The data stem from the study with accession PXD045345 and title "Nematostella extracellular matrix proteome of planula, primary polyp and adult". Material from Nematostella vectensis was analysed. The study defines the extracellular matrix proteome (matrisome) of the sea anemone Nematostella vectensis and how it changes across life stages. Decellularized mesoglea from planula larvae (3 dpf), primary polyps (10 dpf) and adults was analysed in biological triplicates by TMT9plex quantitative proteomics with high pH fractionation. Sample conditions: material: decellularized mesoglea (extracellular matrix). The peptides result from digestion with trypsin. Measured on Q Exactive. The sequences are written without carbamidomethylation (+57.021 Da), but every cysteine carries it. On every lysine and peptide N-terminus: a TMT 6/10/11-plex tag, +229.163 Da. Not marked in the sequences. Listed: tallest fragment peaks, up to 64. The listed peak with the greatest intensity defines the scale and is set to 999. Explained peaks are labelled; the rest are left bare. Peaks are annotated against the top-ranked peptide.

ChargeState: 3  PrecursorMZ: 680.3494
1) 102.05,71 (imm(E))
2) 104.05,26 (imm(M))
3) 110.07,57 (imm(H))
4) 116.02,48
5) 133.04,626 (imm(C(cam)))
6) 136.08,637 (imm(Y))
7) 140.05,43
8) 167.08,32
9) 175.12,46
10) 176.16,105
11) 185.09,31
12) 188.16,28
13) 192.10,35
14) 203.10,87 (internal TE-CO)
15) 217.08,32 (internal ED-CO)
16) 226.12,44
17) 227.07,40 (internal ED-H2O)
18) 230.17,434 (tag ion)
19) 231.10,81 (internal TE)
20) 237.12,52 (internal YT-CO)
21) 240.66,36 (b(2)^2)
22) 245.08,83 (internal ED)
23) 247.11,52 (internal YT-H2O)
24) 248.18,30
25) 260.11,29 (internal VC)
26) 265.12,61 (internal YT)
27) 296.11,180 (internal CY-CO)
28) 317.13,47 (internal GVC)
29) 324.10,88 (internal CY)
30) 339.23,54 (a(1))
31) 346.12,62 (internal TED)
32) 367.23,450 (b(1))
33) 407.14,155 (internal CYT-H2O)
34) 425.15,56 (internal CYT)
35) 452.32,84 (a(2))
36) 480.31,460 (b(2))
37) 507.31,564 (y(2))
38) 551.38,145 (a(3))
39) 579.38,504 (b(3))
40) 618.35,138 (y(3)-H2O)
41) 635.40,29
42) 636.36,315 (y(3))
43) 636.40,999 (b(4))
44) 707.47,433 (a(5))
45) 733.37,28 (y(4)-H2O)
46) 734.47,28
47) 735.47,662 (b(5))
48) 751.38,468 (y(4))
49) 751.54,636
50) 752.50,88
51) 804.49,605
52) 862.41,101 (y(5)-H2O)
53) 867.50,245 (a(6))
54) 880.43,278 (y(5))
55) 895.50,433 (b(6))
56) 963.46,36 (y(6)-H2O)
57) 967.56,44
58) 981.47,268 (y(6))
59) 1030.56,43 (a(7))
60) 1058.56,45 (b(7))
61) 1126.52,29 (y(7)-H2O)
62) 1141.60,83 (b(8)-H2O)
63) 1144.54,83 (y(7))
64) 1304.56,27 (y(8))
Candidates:
1. HLVGVCYTEDEMK (prob. 0.99)
Elemental formula: C83[13C]8H145N19[15N]2O27S2 | Calculated mass: 2038.0269 Da | Protein match: Cytochrome c domain-containing protein (NEMVEDRAFT_v1g231343, A7T224) | Organism: Nematostella vectensis | Residues the ladder does not order: M12-K13